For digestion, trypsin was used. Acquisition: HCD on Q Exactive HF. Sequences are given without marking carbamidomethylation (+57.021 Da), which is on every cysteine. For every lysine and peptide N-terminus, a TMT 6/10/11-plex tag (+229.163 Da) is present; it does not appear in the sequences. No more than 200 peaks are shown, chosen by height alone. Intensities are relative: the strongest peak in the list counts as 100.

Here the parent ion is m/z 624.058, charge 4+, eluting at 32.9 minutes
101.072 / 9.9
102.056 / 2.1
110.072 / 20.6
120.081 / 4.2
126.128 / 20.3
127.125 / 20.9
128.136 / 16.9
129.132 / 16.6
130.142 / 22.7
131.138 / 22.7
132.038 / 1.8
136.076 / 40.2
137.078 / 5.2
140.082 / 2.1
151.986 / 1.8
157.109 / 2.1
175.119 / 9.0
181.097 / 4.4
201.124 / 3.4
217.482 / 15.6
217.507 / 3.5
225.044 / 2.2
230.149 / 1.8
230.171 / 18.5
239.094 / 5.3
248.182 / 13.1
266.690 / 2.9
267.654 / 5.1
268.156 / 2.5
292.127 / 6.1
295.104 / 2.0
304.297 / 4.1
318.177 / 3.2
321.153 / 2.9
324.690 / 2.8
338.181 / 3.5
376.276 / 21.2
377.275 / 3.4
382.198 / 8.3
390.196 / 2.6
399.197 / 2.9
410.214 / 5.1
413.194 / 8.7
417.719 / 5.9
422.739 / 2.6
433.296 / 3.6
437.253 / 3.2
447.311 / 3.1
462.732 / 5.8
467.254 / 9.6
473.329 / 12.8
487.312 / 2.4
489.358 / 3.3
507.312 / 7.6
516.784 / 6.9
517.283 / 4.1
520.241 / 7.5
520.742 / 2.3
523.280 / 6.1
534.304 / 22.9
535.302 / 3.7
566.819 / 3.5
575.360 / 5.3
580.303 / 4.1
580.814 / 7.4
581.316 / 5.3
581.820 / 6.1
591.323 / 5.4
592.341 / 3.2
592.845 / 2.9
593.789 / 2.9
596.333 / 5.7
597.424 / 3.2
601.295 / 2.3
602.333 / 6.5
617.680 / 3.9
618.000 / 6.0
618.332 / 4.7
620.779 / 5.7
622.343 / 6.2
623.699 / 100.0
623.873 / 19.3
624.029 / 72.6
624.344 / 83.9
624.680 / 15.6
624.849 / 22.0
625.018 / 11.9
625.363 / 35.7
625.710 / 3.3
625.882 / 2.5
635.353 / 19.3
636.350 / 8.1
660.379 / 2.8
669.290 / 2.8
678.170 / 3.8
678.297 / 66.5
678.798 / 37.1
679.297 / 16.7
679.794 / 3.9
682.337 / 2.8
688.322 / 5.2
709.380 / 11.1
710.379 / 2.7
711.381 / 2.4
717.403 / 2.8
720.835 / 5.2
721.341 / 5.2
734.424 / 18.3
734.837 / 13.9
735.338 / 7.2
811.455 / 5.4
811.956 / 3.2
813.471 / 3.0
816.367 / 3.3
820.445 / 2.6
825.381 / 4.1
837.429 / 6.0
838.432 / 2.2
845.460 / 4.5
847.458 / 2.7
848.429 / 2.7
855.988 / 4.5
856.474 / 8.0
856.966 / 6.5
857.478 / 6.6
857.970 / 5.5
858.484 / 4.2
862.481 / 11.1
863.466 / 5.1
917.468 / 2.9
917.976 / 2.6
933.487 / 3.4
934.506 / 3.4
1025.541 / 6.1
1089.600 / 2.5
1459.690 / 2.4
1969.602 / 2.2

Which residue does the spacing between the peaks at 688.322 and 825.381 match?
The step is 137.059; histidine (H) has residue mass 137.059 and matches it.

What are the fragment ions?
- 101.072: imm Q
- 110.072: imm H
- 126.128: reporter
- 127.125: reporter
- 128.136: reporter
- 129.132: reporter
- 130.142: reporter
- 131.138: reporter
- 136.076: imm Y
- 137.078: imm Y isotope
- 157.109: y1-H2O+
- 175.119: y1+
- 201.124: internal VT
- 230.171: intact tag
- 267.654: y4++
- 268.156: y4++ isotope
- 292.127: internal YQ
- 318.177: y5++
- 321.153: y2-NH3+
- 338.181: y2+
- 390.196: b1+
- 413.194: b5++
- 422.739: y7-H2O++
- 437.253: y3+
- 462.732: b6++
- 520.241: b7++
- 520.742: b7++ isotope
- 534.304: y4+
- 601.295: b3+
- 620.779: b9++
- 635.353: y5+
- 669.290: b10-H2O++
- 678.297: b10++
- 678.798: b10++ isotope
- 679.297: b10++ 2nd isotope
- 679.794: b10++ 3rd isotope
- 688.322: b4+
- 717.403: y6-NH3+
- 734.424: y6+
- 734.837: b11++
- 735.338: b11++ isotope
- 816.367: b12++
- 825.381: b5+
- 845.460: y7-NH3+
- 862.481: y7+
- 1025.541: y8+

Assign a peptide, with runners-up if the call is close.
CPNSHVDSNDIYQVTPVYR, very high

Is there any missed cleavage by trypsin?
It has none.

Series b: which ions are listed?
b1, b3, b4, b5, b6, b7, b9, b10, b11 and b12.